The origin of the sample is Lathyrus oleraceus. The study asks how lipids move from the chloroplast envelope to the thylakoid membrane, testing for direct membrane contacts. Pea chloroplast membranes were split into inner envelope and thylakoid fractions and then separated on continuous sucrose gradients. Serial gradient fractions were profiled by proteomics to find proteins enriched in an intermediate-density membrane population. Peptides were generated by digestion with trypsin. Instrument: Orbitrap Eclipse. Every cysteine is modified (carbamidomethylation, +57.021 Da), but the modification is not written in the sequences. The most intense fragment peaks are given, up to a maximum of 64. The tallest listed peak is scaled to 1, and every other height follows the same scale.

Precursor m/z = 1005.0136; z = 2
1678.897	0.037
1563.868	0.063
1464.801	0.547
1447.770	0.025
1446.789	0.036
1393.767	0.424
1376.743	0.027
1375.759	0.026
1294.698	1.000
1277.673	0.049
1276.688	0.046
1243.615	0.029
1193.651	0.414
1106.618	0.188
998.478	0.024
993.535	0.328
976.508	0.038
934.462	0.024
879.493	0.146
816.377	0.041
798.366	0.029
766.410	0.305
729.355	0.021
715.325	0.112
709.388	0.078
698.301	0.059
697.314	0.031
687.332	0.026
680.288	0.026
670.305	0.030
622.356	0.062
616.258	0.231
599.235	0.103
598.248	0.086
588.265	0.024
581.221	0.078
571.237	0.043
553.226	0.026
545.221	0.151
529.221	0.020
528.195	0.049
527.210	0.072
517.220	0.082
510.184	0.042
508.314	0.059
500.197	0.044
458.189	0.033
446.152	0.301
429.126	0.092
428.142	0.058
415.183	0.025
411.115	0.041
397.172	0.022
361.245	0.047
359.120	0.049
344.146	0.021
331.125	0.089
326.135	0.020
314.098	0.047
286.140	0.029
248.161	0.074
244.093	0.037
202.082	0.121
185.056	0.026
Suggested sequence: SNEDVAVTSLNLGSNFLTK (very strong, 99%)
Modifications: none
Calculated monoisotopic mass: 2008.0113 Da
Matched intensity: 92%
Bond coverage: 16 of 18
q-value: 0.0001
Source protein: Protein NLRC3 (KIW84_023345, A0A9D4YDX6)
Residues whose order the peaks leave open: S1-N2, T18-K19
Explained peaks:
* 1294.698 = y12
* 1464.801 = y14
* 1393.767 = y13
* 1193.651 = y11
* 993.535 = y9
* 766.410 = y7
* 446.152 = b4
* 616.258 = b6
* 1106.618 = y10
* 545.221 = b5
* 879.493 = y8
* 202.082 = b2
* 715.325 = b7
* 599.235 = b6-NH3
* 429.126 = b4-NH3
* 331.125 = b3
* 598.248 = b6-H2O
* 709.388 = y6
* 248.161 = y2
* 527.210 = b5-H2O
* 1563.868 = y15
* 622.356 = y5
* 698.301 = b7-NH3
* 508.314 = y4
* 428.142 = b4-H2O
* 528.195 = b5-NH3
* 359.120 = internal NED
* 1277.673 = y12-NH3
* 314.098 = b3-NH3
* 361.245 = y3
* 1276.688 = y12-H2O
* 816.377 = b8
* 976.508 = y9-NH3
* 244.093 = internal NE
* 1678.897 = y16
* 1446.789 = y14-H2O
* 458.189 = internal NEDV
* 697.314 = b7-H2O
* 1243.615 = b12
* 798.366 = b8-H2O
* 286.140 = internal DVA
* 1376.743 = y13-NH3
* 185.056 = b2-NH3
* 1375.759 = y13-H2O
* 687.332 = a7
* 415.183 = internal EDVA
* 1447.770 = y14-NH3
* 588.265 = a6
* 998.478 = b10-H2O
* 344.146 = internal EDV
* 326.135 = internal EDV-H2O